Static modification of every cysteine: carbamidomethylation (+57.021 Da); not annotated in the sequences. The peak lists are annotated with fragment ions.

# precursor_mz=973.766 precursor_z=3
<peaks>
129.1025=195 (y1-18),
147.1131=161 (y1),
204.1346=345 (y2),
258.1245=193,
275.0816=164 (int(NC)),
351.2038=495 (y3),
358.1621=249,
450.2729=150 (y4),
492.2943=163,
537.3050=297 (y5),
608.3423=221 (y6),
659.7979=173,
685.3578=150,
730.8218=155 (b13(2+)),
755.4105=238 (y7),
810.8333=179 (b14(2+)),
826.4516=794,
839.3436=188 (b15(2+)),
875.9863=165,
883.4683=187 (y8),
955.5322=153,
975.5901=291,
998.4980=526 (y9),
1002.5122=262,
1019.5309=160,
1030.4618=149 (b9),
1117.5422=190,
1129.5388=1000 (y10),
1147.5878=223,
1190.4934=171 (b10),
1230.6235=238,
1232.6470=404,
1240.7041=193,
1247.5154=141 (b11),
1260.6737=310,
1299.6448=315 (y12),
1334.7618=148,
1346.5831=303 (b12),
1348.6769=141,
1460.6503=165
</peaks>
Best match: IGQSTEHNYCGVNCGIMDQFASVFGK (very strong, 99%)
Monoisotopic mass: 2918.2786 Da
Intensity explained: 54%
Bond coverage: 17 of 25
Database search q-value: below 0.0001
Precursor neutral mass: 2918.276 Da

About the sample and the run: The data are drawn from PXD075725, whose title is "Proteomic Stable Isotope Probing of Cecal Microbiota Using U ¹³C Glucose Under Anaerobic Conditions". Proteins extracted from anaerobic cultures, FASP trypsin digestion (30 kDa filters), desalted; 1 µg peptides on XSelect CSH C18 nanoLC, 90 min gradient, Orbitrap Fusion DDA, HCD MS2 at 30,000 resolution, 5 m/z isolation window. The sample: organism: mouse cecal microbiota; treatment: 100% U-13C glucose labelling; medium: deoxygenated M9 medium with 0.3 g/L sodium thioglycolate; setting: anaerobic incubation. Digestion: trypsin. The fragmentation method was HCD, and the measurements were made on Orbitrap Fusion Lumos.